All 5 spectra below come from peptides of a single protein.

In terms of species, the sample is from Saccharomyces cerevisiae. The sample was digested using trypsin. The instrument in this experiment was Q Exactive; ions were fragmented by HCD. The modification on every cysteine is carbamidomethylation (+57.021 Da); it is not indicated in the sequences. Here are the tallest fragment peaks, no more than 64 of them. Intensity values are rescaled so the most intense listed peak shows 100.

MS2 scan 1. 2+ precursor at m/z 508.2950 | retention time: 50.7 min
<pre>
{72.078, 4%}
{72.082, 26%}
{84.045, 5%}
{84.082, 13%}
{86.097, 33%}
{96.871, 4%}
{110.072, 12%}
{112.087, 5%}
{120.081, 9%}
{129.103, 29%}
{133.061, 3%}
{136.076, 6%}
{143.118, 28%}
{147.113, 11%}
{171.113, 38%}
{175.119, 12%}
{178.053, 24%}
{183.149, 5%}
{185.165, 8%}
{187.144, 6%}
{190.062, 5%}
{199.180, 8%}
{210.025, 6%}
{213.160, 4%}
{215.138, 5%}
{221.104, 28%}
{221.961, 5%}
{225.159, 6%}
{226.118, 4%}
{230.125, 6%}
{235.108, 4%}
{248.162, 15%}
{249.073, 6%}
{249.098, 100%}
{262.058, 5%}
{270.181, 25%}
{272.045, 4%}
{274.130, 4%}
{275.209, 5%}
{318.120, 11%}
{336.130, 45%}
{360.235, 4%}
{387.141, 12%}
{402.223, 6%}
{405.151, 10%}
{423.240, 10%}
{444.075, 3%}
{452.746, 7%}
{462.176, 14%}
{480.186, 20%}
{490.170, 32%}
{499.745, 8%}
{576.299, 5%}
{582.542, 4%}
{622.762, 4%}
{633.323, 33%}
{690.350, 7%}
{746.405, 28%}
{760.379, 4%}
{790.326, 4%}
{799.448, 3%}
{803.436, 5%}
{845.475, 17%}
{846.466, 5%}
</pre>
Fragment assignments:
immonium V 72.082
immonium E-H2O 84.045
immonium K-NH3 84.082
immonium L/I 86.097
y1-H2O 129.103
a2 143.118
y1 147.113
b2 171.113
b3 270.181
y2 275.209
y8^2 423.240
y5 576.299
y6 633.323
y7 746.405
y8 845.475
Best hit: AVVLGGDEKK
Est. probability: 0.99

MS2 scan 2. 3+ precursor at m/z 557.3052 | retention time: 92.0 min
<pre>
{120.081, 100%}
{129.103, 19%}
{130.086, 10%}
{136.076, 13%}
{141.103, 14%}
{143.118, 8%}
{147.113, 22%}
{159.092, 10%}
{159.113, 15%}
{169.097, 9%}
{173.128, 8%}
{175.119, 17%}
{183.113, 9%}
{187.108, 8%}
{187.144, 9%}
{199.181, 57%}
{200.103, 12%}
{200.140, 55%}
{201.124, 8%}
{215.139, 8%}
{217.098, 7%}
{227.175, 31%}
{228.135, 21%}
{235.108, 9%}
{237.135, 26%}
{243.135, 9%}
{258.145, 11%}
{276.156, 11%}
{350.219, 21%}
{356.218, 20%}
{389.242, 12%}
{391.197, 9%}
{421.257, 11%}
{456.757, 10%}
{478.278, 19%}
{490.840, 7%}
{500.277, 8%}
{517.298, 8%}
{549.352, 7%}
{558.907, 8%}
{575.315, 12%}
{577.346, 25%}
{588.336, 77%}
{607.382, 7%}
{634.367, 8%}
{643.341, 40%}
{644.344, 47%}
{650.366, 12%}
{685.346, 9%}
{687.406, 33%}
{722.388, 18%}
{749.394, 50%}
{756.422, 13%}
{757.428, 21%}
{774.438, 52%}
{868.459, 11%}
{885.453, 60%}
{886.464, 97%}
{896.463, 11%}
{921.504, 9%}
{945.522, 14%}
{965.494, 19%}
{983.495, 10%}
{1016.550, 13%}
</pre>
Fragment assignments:
immonium F 120.081
y1-H2O 129.103
y1-NH3 130.086
y1 147.113
int. SV-CO 159.113
int. SV-H2O 169.097
int. SV 187.108
int. AQ 200.103
int. IE-CO 215.139
int. FS-H2O 217.098
int. AGV 228.135
int. FS 235.108
b2 237.135
int. IE 243.135
y2-H2O 258.145
y2 276.156
b3 350.219
y3 389.242
b4 421.257
b5 478.278
y4-NH3 500.277
y4 517.298
a6 549.352
b6 577.346
y5 588.336
b7 634.367
y6 687.406
b8 749.394
y7-H2O 756.422
y7 774.438
b9 896.463
y8 921.504
b10-H2O 965.494
b10 983.495
Best hit: VHIAGVGDFSVAQIEK
Est. probability: 0.99

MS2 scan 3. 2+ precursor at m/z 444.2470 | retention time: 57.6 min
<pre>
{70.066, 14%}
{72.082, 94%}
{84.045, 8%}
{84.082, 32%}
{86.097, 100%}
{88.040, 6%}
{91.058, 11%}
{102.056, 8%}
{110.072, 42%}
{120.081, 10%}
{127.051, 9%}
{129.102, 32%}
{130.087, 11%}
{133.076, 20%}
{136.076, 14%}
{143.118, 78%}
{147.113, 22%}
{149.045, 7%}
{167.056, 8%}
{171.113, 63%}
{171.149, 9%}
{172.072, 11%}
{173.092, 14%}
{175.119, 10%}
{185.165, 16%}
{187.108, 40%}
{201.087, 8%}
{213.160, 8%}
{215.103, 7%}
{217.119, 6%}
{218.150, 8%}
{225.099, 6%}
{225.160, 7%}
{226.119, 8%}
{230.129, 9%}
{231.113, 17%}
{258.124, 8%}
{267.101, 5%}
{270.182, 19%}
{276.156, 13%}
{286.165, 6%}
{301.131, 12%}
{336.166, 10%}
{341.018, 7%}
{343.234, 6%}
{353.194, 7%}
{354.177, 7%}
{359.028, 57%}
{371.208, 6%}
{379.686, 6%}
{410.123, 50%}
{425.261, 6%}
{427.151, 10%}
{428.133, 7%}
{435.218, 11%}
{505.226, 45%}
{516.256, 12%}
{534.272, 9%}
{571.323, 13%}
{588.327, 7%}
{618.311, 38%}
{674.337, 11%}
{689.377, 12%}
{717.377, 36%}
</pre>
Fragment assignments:
immonium V 72.082
immonium E-H2O 84.045
immonium K-NH3 84.082
immonium L/I 86.097
immonium D 88.040
immonium E 102.056
y1-H2O 129.102
y1-NH3 130.087
a2 143.118
y1 147.113
b2 171.113
int. VL-CO 185.165
int. VL 213.160
b3 270.182
y2 276.156
y5 505.226
y6 618.311
y7 717.377
Best hit: AVVLGGDEK
Est. probability: 0.99

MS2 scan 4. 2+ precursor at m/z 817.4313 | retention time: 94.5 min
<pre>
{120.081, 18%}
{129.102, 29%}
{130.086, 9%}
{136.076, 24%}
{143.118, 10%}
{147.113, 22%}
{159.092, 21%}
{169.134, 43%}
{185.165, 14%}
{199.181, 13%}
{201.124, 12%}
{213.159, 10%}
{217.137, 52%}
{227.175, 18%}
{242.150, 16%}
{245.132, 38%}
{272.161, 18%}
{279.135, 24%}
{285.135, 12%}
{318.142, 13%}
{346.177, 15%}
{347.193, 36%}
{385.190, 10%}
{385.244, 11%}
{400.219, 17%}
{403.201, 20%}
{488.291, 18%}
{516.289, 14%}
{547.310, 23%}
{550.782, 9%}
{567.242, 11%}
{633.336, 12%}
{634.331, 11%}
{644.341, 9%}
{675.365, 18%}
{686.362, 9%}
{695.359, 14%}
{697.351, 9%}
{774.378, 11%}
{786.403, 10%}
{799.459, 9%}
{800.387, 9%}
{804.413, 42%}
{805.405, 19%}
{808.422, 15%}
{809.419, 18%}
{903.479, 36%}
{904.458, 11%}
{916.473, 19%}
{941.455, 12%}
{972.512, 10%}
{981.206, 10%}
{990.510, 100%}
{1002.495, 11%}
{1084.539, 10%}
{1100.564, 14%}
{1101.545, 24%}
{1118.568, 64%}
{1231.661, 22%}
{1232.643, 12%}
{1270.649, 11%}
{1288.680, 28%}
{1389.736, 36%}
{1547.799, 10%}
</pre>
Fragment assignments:
y1-H2O 129.102
y1-NH3 130.086
y1 147.113
int. SI 201.124
a2 217.137
int. LQ 242.150
b2 245.132
int. TGL 272.161
b3 346.177
y3 347.193
b4-H2O 385.190
int. TGLQ 400.219
b4 403.201
a5 488.291
b5 516.289
y5 547.310
y10-H2O^2 550.782
b6 644.341
y6 675.365
y13-H2O^2 686.362
y13^2 695.359
y7-H2O 786.403
y7 804.413
parent-H2O^2 808.422
y8 903.479
y9-H2O 972.512
y9 990.510
y10-H2O 1100.564
y10-NH3 1101.545
y10 1118.568
y11 1231.661
b12-NH3 1270.649
y12 1288.680
y13 1389.736
Best hit: LMTGLQSVEQSIAEK
Est. probability: 0.99

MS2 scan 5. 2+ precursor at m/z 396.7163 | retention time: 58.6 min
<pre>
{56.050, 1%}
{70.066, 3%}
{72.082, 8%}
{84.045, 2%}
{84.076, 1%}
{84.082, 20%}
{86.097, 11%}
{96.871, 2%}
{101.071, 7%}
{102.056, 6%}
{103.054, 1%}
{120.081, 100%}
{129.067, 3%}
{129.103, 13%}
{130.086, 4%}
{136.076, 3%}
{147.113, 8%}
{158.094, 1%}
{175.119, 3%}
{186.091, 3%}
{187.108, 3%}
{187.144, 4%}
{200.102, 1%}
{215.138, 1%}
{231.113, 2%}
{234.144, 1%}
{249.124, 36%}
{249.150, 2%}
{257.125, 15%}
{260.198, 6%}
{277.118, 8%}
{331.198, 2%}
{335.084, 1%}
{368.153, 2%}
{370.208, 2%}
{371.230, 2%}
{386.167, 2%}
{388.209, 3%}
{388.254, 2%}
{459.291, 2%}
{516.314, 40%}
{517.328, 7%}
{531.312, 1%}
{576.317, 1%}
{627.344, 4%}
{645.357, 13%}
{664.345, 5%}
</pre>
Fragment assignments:
immonium E-H2O 84.045
immonium K-NH3 84.082
immonium L/I 86.097
immonium Q 101.071
immonium E 102.056
immonium F 120.081
int. GA 129.067
y1-H2O 129.103
y1-NH3 130.086
y1 147.113
int. AQ 200.102
a2 249.124
int. GAQ 257.125
y2 260.198
b2 277.118
int. GAQI 370.208
y3-NH3 371.230
int. EGAQ 386.167
y3 388.254
y4 459.291
y5 516.314
y6-H2O 627.344
y6 645.357
Best hit: FEGAQIK
Est. probability: 0.99

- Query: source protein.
  Ribosome biogenesis protein BMS1 (BMS1, Q08965).

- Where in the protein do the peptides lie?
  VHIAGVGDFSVAQIEK (288-303), LMTGLQSVEQSIAEK (396-410), FEGAQIK (961-967), AVVLGGDEK (1099-1107), AVVLGGDEKK (1099-1108).

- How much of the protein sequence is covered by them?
  4% coverage, from 48 of 1183 residues.